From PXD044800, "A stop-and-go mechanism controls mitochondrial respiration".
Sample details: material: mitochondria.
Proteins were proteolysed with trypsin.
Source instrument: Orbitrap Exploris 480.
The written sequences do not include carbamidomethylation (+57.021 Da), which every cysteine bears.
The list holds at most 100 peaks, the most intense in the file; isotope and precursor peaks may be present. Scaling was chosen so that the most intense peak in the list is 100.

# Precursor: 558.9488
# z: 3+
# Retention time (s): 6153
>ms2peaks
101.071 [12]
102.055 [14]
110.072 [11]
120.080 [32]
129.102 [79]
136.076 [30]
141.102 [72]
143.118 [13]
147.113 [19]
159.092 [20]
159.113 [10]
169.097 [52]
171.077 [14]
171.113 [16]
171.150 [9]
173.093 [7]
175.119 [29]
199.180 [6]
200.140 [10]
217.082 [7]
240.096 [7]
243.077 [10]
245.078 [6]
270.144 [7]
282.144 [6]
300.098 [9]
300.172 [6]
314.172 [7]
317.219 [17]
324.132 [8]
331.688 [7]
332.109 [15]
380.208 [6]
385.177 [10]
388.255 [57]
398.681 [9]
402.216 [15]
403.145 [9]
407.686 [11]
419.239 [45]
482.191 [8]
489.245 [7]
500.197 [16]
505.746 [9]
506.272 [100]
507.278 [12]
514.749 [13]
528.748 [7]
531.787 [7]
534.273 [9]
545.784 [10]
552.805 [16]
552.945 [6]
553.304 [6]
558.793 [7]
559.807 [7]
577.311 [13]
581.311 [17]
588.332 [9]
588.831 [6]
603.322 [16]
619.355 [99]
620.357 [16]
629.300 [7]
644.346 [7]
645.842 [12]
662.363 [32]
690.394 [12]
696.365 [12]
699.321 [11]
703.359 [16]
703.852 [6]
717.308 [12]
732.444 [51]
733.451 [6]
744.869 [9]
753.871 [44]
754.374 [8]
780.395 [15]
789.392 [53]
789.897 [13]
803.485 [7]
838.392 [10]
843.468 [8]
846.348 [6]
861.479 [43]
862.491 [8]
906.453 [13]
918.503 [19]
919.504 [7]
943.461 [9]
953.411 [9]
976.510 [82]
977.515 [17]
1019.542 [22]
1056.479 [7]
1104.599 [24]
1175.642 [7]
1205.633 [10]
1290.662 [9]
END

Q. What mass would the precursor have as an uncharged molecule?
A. 1673.825 Da, the result of (m/z minus 1.00728) times 3.

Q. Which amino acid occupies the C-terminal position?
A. Arginine, i.e. R.

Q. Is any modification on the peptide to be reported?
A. No, nothing to report.

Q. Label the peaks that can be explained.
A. y1 +R = 175.119; y3 +PF = 419.239; y4 +S = 506.272; y5 +L = 619.355; y6 +L = 732.444; y7 +E = 861.479; y8 +D = 976.510; y9 +K = 1104.599; y9++ = 552.805; y10 +A = 1175.642; y10++ = 588.332; y11 +D = 1290.662; y11++ = 645.842; y12++ +D = 703.359; y13++ +T = 753.871; y14++ +A = 789.392; b2 +PA = 169.097; b3 +T = 270.144; b4 +D = 385.177; b5 +D = 500.197; b7 +AK = 699.321; b8++ +D = 407.686; b10 +EL = 1056.479; b10++ = 528.748; y3-NH3 = 402.216; y4-NH3 = 489.245; y7-H2O = 843.468; y13-H2O++ = 744.869; y14-H2O++ = 780.395; b5-H2O = 482.191; b8-H2O++ = 398.681; a2 = 141.102; precursor-H2O+++ = 552.945; int. AT = 173.093; int. AK = 200.140; int. TD = 217.082; int. DE = 245.078; int. TDD = 332.109; int. ATDD = 403.145; immonium E = 102.055; immonium F = 120.080; y4 iso1 = 507.278; y9++ iso1 = 553.304; y10++ iso1 = 588.831; y5 iso1 = 620.357; y6 iso1 = 733.451; y13++ iso1 = 754.374; y14++ iso1 = 789.897; y8 iso1 = 977.515

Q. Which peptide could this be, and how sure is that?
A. PATDDAKDELLSPFR, almost certain

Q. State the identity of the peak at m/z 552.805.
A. m/z 552.805 is y9++: the last 9 residues (KDELLSPFR), charge 2+.

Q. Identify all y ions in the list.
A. y1, y3, y4, y5, y6, y7, y8, y9, y10, y11, y12, y13 and y14.

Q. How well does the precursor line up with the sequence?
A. Calculated m/z: 558.9493; error: -0.9 ppm.